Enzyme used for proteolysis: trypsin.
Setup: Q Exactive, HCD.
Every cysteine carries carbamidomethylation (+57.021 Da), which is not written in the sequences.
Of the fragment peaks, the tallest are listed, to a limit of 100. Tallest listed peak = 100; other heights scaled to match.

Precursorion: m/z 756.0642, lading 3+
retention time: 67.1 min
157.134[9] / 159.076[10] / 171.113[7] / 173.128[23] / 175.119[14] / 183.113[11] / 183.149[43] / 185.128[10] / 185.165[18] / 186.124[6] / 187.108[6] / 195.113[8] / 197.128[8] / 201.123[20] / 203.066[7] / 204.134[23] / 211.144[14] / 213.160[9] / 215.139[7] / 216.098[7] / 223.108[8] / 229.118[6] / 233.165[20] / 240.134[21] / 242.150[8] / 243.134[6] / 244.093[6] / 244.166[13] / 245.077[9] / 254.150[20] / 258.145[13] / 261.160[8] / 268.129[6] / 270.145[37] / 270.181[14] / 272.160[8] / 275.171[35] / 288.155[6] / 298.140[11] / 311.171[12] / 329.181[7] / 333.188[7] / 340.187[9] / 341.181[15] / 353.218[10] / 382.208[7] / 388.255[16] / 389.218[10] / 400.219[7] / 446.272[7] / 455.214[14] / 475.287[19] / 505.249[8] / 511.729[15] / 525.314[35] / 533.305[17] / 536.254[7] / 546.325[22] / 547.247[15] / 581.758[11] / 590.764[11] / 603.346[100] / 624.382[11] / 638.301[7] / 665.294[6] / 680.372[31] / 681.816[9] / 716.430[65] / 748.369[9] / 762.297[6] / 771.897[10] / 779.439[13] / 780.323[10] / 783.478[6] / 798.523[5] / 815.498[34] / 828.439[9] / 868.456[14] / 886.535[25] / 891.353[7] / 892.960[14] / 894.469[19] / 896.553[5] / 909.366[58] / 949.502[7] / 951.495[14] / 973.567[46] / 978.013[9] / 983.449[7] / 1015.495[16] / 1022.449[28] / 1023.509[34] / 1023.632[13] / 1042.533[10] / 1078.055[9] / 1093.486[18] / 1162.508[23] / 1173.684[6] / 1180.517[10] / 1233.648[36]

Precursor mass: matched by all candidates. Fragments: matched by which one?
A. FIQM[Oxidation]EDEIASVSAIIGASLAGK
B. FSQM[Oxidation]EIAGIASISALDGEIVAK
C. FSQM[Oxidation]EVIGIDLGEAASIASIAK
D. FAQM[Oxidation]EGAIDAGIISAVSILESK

A

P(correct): 99%
Peak annotations:
* 204.134 = y2
* 275.171 = y3
* 388.255 = y4
* 475.287 = y5
* 546.325 = y6
* 603.346 = y7
* 716.430 = y8
* 1173.684 = y13
* 261.160 = b2
* 389.218 = b3
* 536.254 = b4
* 665.294 = b5
* 780.323 = b6
* 909.366 = b7
* 1022.449 = b8
* 1093.486 = b9
* 1180.517 = b10
* 186.124 = y2-H2O
* 187.108 = y2-NH3
* 258.145 = y3-NH3
* 891.353 = b7-H2O
* 1162.508 = b10-H2O
* 233.165 = a2
* 216.098 = internal GAS
* 242.150 = internal IGA
* 254.150 = internal IAS-H2O
* 272.160 = internal IAS
* 329.181 = internal IGAS